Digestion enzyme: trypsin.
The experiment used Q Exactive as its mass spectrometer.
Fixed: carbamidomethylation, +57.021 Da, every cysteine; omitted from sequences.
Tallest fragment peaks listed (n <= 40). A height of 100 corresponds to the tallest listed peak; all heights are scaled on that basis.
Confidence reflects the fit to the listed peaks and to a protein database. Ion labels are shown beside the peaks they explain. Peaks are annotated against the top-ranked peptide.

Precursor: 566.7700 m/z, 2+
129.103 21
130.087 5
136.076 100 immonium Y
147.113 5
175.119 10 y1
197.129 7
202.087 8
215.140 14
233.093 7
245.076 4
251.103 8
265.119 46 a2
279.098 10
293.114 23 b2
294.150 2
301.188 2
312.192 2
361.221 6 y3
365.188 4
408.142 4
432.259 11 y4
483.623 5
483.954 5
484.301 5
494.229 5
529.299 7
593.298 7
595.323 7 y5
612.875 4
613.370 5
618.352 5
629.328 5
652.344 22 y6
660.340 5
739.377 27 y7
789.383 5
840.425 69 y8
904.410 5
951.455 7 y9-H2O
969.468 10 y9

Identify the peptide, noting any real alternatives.
YETSGYASVR (99%)

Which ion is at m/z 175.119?
The ion at m/z 175.119 is y1, corresponding to the last residue (R), charge 1+.

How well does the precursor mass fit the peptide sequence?
Calculation gives m/z 566.7671, hence an error of +5.1 ppm.

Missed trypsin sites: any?
There are none.